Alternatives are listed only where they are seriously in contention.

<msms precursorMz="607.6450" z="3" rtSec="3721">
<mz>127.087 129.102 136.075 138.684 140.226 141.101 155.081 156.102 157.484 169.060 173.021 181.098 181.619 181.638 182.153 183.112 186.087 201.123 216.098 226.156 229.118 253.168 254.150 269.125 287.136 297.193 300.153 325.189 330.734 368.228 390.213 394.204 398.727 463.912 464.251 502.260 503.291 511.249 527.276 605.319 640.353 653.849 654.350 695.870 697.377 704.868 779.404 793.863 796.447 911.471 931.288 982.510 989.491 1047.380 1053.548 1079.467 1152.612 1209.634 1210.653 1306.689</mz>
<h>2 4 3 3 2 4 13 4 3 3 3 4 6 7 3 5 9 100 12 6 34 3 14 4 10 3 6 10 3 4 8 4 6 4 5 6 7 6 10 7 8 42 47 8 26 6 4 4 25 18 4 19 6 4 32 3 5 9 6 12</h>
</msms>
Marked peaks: a2 (201.123); y13^2+i (654.350); y13^2 (653.849); b2 (229.118); y10 (1053.548); y6 (697.377); y7 (796.447); y9 (982.510); y8 (911.471); internal-PGV (254.150); internal-PG (155.081); y13 (1306.689); internal-NT (216.098); y10^2 (527.276); internal-PGVA (325.189); internal-ANT (287.136); internal-AN (186.087); y12 (1209.634); y5 (640.353); y3 (390.213); y12^2 (605.319); y4 (503.291); internal-PGVAAD (511.249); y7^2 (398.727); b3 (300.153); y11 (1152.612); internal-ANT-H2O (269.125); internal-PG-CO (127.087)
Best candidate: DIANTPGVAADVGHINTR
Chance of being right: 0.99
Other contenders: nothing close
Mods: none; Calculated monoisotopic mass: 1819.9177 Da; Precursor error: -2.5 ppm; Bonds covered: 13 of 17; Neutral mass: 1819.913 Da; Peptide ends: one end was not made by the enzyme

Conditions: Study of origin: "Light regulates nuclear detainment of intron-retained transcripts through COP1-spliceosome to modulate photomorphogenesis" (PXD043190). The sample material stems from Arabidopsis thaliana. Recorded for this sample: genotype: DCS2 overexpression (YFP tag); treatment: immunoprecipitation bait DCS2 (YFP tag). Digested with trypsin. Data were collected with HCD fragmentation on Orbitrap Fusion.